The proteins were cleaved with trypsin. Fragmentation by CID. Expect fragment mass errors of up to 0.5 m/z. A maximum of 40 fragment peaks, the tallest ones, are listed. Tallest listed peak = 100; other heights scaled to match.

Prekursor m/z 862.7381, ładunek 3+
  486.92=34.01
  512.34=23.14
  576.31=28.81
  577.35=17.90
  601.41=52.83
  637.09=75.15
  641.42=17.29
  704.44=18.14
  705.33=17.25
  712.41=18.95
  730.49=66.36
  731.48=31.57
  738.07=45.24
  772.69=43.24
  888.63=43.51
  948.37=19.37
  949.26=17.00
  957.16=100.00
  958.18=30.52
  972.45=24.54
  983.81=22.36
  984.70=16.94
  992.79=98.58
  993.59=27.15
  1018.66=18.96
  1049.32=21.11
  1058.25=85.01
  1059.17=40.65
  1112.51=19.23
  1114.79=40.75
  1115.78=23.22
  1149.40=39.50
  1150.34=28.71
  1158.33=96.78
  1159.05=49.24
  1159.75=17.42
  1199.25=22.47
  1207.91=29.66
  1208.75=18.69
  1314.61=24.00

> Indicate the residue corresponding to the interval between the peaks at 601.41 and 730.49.
gap=129.08; residue=glutamate (E); residue mass=129.04

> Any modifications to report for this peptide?
No, none to report.

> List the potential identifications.
TAVSLMAHWDSDANDNGAEANLRK
ID confidence: 0.99

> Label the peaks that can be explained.
957.16 -> y(17)++, 992.79 -> y(18)++, 1158.33 -> y(21)++, 1058.25 -> y(19)++, 637.09 -> y(12)++, 730.49 -> y(6), 601.41 -> y(5), 738.07 -> y(14)++, 888.63 -> y(16)++, 772.69 -> y(21)+++, 1114.79 -> y(20)++, 486.92 -> y(9)++, 731.48 -> y(6) M+1, 1207.91 -> y(22)++, 972.45 -> y(9), 1314.61 -> b(12), 512.34 -> y(4)-H2O, 1112.51 -> b(10), 712.41 -> y(6)-H2O

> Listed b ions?
b10 and b12.